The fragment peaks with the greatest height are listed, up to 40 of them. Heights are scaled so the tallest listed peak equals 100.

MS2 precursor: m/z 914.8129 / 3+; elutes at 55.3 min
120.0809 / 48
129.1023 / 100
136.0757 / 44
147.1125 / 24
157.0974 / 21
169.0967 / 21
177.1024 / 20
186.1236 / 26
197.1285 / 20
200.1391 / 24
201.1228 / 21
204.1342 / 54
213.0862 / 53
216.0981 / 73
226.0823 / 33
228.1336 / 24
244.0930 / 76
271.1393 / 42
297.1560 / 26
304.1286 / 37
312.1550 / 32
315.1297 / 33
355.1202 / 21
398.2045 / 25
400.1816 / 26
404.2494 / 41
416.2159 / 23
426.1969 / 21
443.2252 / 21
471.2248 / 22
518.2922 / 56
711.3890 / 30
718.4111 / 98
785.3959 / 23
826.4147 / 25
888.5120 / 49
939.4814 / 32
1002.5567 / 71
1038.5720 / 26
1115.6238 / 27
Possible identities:
1. GVNEAGDVTITNTGLANLNGISLNTVGK (high, 90%)
Elemental formula: C115H196N34O43 | Measured neutral mass: 2741.417 Da
Identified fragments:
y1 147.1125
y2 204.1342
y4 404.2494
y5 518.2922
y7 718.4111
y9 888.5120
y10 1002.5567
b2 157.0974
b3 271.1393
b4 400.1816
y2-18 186.1236
a2 129.1023
NL-28 internal 200.1391
VT internal 201.1228
TN internal 216.0981
NE-18 internal 226.0823
NL internal 228.1336
NE internal 244.0930
NEA internal 315.1297
SLNT internal 416.2159

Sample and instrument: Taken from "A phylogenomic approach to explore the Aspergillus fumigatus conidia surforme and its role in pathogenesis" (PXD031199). Trypsin shaving of the conidial surface of four Aspergillus species (A. fumigatus, A. fischeri, A. oerlinghausenensis, A. lentulus) in resting and swollen (4 h germinated) conidia. The aim is to find surface proteins unique to A. fumigatus. Three biological replicates per species. Conditions of this sample: material: conidial surface peptides (trypsin shaving); medium: potato dextrose agar. The digesting enzyme was trypsin. MS instrument: Q Exactive HF.